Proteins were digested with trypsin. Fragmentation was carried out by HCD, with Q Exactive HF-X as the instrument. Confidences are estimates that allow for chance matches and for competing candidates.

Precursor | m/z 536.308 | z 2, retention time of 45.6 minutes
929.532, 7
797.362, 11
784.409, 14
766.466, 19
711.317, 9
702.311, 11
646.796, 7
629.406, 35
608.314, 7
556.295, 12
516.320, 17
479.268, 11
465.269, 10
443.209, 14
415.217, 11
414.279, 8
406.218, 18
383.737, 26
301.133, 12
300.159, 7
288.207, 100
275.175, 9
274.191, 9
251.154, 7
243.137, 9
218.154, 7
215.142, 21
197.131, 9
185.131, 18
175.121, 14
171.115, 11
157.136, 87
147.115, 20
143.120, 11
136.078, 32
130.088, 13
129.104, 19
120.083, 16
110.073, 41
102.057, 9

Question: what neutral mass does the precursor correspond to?
First m/z − 1.00728, then × 2: 1070.601 Da.

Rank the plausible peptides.
AAYHLLDLR - 0.99

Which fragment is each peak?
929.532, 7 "y7"
797.362, 11 "unknown"
784.409, 14 "b7"
766.466, 19 "y6"
711.317, 9 "unknown"
702.311, 11 "unknown"
646.796, 7 "unknown"
629.406, 35 "y5"
608.314, 7 "unknown"
556.295, 12 "b5"
516.320, 17 "y4"
479.268, 11 "int(HLLD)"
465.269, 10 "y7++"
443.209, 14 "b4"
415.217, 11 "a4"
414.279, 8 "unknown"
406.218, 18 "unknown"
383.737, 26 "y6++"
301.133, 12 "int(YH)"
300.159, 7 "unknown"
288.207, 100 "y2"
275.175, 9 "unknown"
274.191, 9 "unknown"
251.154, 7 "int(HL)"
243.137, 9 "unknown"
218.154, 7 "unknown"
215.142, 21 "unknown"
197.131, 9 "unknown"
185.131, 18 "unknown"
175.121, 14 "y1"
171.115, 11 "unknown"
157.136, 87 "unknown"
147.115, 20 "unknown"
143.120, 11 "unknown"
136.078, 32 "immonium Y"
130.088, 13 "unknown"
129.104, 19 "unknown"
120.083, 16 "unknown"
110.073, 41 "immonium H"
102.057, 9 "unknown"